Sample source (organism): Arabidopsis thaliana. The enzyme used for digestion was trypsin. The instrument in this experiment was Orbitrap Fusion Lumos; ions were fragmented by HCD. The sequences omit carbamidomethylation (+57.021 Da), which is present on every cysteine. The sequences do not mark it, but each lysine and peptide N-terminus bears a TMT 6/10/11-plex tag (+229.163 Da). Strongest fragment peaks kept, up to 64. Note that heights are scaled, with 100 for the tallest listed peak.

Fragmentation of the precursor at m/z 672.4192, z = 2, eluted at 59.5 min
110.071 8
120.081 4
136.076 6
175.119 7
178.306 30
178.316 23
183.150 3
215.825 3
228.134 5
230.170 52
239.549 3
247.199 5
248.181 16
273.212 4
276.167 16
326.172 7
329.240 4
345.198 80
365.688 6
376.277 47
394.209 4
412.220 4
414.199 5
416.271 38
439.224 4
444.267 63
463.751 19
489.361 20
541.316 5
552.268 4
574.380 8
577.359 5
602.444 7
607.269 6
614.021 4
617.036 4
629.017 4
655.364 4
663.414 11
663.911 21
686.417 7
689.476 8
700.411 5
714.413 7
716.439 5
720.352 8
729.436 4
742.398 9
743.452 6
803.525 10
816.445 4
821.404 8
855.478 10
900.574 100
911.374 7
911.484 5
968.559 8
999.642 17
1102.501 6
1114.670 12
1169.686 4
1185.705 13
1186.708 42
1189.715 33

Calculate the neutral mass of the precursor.
With 1.00728 as the proton mass, (m/z − 1.00728) × 2 = 1342.824 Da.

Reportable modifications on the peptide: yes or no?
No modification to report.

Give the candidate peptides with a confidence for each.
#1 DVPNSLLK, firm, 99%

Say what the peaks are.
900.574  y6
345.198  b1
444.267  b2
230.170  whole tag
376.277  y1
416.271  a2
663.911  prec-NH3 2+
489.361  y2
999.642  y7
663.414  prec-H2O 2+
803.525  y5
855.478  b6
742.398  b5
968.559  b7
689.476  y4
602.444  y3
541.316  b3
655.364  b4
412.220  PNSL internal

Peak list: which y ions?
y1, y2, y3, y4, y5, y6 and y7.

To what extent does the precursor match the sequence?
m/z calculated: 672.4186. Resulting error: +0.9 ppm.

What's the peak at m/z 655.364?
Ion: b4. m/z: 655.364. Corresponds to the first 4 residues (DVPN), charge 1+.